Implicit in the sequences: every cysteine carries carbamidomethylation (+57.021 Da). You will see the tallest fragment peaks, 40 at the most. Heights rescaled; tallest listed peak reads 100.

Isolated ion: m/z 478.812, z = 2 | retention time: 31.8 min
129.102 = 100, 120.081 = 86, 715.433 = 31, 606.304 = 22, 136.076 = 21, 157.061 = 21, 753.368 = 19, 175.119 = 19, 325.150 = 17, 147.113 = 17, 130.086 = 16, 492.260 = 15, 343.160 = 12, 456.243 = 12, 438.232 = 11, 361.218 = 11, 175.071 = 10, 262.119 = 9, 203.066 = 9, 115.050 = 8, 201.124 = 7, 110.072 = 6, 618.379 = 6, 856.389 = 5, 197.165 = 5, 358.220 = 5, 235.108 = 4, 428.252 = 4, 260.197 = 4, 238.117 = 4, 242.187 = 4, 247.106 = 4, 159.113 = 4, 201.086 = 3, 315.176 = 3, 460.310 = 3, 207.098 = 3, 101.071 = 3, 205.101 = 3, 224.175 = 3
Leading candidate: KLPSASIIK 99%
Mods: none
Chemical formula: C44H81N11O12
Explained intensity: 34%
Backbone bonds with an ion: 5 of 8
Neutral mass: 955.609 Da
Stretches of unproven order: K1-L2, S4-A5, S6-I7
Peaks accounted for:
129.102 = 100 "y1-H2O", 120.081 = 86 "none", 715.433 = 31 "y7", 606.304 = 22 "none", 136.076 = 21 "none", 157.061 = 21 "none", 753.368 = 19 "none", 175.119 = 19 "none", 325.150 = 17 "none", 147.113 = 17 "y1", 130.086 = 16 "y1-NH3", 492.260 = 15 "none", 343.160 = 12 "none", 456.243 = 12 "none", 438.232 = 11 "none", 361.218 = 11 "none", 175.071 = 10 "none", 262.119 = 9 "none", 203.066 = 9 "none", 115.050 = 8 "none", 201.124 = 7 "none", 110.072 = 6 "none", 618.379 = 6 "y6", 856.389 = 5 "none", 197.165 = 5 "none", 358.220 = 5 "y7++", 235.108 = 4 "none", 428.252 = 4 "none", 260.197 = 4 "y2", 238.117 = 4 "none", 242.187 = 4 "b2", 247.106 = 4 "none", 159.113 = 4 "none", 201.086 = 3 "none", 315.176 = 3 "none", 460.310 = 3 "y4", 207.098 = 3 "none", 101.071 = 3 "none", 205.101 = 3 "none", 224.175 = 3 "b2-H2O"

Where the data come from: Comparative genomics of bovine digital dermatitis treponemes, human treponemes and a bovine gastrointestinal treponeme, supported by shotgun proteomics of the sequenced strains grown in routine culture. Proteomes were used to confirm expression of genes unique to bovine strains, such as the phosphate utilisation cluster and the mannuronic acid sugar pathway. Protease for the digest: trypsin. The mass spectrometer used for acquisition was Q Exactive.